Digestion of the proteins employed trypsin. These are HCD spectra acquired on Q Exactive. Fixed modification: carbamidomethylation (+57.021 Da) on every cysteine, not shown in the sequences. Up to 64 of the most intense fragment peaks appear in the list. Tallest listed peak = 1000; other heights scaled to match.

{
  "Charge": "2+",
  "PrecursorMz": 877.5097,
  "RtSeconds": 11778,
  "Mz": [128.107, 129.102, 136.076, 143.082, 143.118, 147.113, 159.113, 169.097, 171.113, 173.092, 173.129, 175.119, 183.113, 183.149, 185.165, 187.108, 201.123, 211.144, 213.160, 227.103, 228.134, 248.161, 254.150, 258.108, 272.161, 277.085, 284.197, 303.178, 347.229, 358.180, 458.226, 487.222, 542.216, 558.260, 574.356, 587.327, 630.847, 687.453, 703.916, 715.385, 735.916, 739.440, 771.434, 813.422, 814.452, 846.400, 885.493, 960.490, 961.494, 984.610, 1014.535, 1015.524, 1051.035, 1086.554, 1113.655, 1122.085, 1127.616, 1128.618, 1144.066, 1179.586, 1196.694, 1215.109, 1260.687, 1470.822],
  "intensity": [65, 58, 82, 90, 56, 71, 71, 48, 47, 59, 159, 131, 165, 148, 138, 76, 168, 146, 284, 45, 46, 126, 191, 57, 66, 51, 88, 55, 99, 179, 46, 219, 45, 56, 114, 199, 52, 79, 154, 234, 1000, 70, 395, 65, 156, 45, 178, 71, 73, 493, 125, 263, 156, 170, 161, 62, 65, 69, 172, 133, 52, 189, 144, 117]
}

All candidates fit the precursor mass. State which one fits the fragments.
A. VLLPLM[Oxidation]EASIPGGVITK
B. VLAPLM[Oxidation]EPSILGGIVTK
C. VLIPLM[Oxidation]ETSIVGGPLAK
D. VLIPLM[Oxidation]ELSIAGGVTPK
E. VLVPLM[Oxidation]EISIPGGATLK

B, sequence VLAPLM[Oxidation]EPSILGGIVTK. Looking at matched b and y ions, we get 5 for A, 13 for B, 3 for C, 4 for D and 3 for E.

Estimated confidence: 0.99
Marked peaks: 129.10 y1-H2O | 147.11 y1 | 185.17 a2 | 213.16 b2 | 228.13 int LGG | 248.16 y2 | 284.20 b3 | 347.23 y3 | 358.18 int PLM[Oxidation] | 487.22 int PLM[Oxidation]E | 574.36 y6 | 630.85 y12^2+ | 703.92 y14-CH4SO^2+ | 735.92 y14^2+ | 739.44 y15-CH4SO^2+ | 771.43 y15^2+ | 984.61 y10 | 1113.66 y11 | 1196.69 y12-CH4SO | 1260.69 y12 | 1470.82 y14